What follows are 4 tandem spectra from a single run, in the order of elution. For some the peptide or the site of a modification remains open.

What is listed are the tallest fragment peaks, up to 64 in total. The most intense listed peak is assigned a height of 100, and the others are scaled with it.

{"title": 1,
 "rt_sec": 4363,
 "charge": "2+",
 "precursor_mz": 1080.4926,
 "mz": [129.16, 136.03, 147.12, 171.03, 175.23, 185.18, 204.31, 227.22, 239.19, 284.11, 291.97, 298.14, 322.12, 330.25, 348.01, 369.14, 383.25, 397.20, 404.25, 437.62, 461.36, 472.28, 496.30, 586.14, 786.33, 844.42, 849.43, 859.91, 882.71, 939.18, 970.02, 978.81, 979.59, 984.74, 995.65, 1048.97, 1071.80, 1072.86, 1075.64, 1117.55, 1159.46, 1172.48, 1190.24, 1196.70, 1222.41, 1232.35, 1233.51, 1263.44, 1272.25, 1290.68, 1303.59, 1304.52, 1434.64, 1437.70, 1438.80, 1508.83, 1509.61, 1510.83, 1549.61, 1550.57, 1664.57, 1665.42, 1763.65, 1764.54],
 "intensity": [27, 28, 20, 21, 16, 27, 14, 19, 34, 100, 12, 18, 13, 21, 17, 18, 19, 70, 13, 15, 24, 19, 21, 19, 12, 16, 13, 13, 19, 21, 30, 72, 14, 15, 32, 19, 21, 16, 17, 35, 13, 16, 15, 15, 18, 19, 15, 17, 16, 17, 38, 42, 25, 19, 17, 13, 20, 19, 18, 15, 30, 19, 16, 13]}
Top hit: VAILVDDM[+15.9949]AD[-18.0106]TCGTICHAADK (long shot); else VAILVDDMADTCGT[-18.0106]ICH[+15.9949]AADK (long shot); else VAILVDDM[+15.9949]ADTCGT[-18.0106]ICHAADK (long shot); else VAILVDDM[+15.9949]ADT[-18.0106]CGTICHAADK (long shot)
The site of the modification is ambiguous.
Explained peaks (top candidate): y1 = 147.12, b2 = 171.03, b3 = 284.11, a4 = 369.14, b4 = 397.20, y4 = 404.25, b5 = 496.30, y19++ = 995.65, y14 = 1434.64, y15 = 1549.61, y15 13C = 1550.57, y16 = 1664.57, y16 13C = 1665.42, y17 = 1763.65, y17 13C = 1764.54

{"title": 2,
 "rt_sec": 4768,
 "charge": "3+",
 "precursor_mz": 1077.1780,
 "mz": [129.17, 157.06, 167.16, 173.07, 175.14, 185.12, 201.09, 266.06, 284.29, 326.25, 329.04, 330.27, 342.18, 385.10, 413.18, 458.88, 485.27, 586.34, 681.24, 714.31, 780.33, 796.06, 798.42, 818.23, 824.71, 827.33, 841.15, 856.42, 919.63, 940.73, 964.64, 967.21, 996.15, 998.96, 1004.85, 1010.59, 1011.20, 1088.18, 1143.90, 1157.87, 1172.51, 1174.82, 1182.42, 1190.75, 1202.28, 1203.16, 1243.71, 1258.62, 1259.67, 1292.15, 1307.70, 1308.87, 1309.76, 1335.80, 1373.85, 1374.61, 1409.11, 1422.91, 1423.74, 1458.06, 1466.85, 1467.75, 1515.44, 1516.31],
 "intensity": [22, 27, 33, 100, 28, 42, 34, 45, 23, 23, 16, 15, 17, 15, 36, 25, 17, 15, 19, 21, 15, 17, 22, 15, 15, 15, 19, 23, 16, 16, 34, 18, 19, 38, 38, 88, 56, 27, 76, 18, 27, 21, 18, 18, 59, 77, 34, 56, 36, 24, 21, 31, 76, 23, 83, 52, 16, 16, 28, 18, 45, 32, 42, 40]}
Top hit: no reliable match

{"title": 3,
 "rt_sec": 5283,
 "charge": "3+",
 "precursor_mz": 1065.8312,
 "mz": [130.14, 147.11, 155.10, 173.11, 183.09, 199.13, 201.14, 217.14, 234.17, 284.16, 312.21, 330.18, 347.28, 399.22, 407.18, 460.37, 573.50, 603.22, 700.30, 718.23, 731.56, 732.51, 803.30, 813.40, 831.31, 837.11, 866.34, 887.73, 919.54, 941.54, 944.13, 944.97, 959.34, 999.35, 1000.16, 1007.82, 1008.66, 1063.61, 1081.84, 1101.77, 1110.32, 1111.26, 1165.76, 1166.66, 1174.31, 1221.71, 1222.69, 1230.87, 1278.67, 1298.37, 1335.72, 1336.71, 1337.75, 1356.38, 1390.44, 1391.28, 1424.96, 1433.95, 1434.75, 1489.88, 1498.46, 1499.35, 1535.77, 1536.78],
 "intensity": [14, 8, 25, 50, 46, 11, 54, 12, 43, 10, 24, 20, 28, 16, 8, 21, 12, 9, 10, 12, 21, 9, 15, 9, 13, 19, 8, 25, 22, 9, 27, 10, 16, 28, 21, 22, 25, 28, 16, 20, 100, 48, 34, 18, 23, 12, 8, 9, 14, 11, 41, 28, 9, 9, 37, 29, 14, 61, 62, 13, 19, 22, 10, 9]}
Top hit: ESE[-18.0106]SCDCLQGFQLTHSLGGGTGSGMGTLLISK (long shot); else E[-18.0106]SESCDCLQGFQLTHSLGGGTGSGMGTLLISK (long shot); else ES[-18.0106]ESCDCLQGFQLTHSLGGGTGSGMGTLLISK (long shot)
The site of the modification is ambiguous.
Explained peaks (top candidate): y1-NH3 = 130.14, y1 = 147.11, b2-H2O = 199.13, b2 = 217.14, y2 = 234.17, y3-NH3 = 330.18, y3 = 347.28, y4 = 460.37, y5 = 573.50, b7-H2O = 718.23, y7 = 731.56, y7 13C = 732.51, b8-H2O = 831.31, y18++ = 837.11, y19++ = 887.73, y9 = 919.54, y20++ = 944.13, b9-H2O or b18++ = 959.34, y11 = 1063.61, y22++ = 1081.84, y23++ = 1110.32, y24++ = 1174.31, y13 = 1221.71, y13 13C = 1222.69, y25++ = 1230.87, y14 = 1278.67, y15 = 1335.72, y15 13C = 1336.71, y29++ = 1434.75, y17 = 1535.77, y17 13C = 1536.78

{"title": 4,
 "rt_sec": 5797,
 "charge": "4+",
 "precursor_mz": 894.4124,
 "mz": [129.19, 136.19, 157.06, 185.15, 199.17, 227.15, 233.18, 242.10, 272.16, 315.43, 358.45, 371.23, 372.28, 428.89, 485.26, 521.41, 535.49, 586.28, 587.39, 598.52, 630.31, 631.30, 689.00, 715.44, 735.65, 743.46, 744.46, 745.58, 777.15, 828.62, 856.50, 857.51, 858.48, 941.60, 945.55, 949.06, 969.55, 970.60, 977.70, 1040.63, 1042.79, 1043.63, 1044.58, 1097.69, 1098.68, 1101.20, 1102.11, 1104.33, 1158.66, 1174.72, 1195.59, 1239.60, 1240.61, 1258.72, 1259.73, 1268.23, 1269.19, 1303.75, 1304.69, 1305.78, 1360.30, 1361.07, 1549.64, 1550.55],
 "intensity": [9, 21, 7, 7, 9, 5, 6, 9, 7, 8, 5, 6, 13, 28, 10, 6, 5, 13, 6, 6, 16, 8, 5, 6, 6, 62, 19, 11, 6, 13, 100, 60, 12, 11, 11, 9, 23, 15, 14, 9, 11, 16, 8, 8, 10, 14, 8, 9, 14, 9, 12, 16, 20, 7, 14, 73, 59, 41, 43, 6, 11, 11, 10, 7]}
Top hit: RPYGVGLLIAGYDDM[+15.9949]GPHIFQTCPSANYFD[-18.0106]CR (long shot); else RPYGVGLLIAGYDDM[+15.9949]GPHIFQT[-18.0106]CPSANYFDCR (long shot); else RPYGVGLLIAGYDDM[+15.9949]GPHIFQTCPS[-18.0106]ANYFDCR (long shot)
The site of the modification is ambiguous.
Explained peaks (top candidate): a1 = 129.19, imm. Y = 136.19, y1-H2O = 157.06, b7++ = 372.28, b8++ = 428.89, b9++ = 485.26, b6 = 630.31, b6 13C = 631.30, a7 = 715.44, b7 = 743.46, b7 13C = 744.46, b8 = 856.50, b8 13C = 857.51, b9 or y17++ = 969.55, b10 = 1040.63, y18++ = 1042.79, b11 = 1097.69, y21++ = 1239.60, y11-H2O = 1240.61, y11 = 1258.72, y22++ = 1268.23, y23++ = 1303.75, y24++ = 1360.30

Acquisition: The sample was obtained from Homo sapiens. The study asks whether the two splice isoforms of CDC42, the ubiquitous (CDC42u) and the brain isoform (CDC42b), bind different partners. GFP-tagged constitutively active forms of each isoform, and a GFP-only control, were expressed in HEK cells and pulled down with GFP-Trap beads. Co-precipitated proteins were identified by LC-MS/MS with 4 replicates per condition. Sample details: strain: HEK; material: cell lysate; extract: GFP-Trap immunoprecipitation, on-bead trypsin/LysC digest; time: 2 days after transfection. The digesting enzyme was trypsin. Acquired on Orbitrap Fusion with HCD. Fragment tolerance: 0.5 m/z.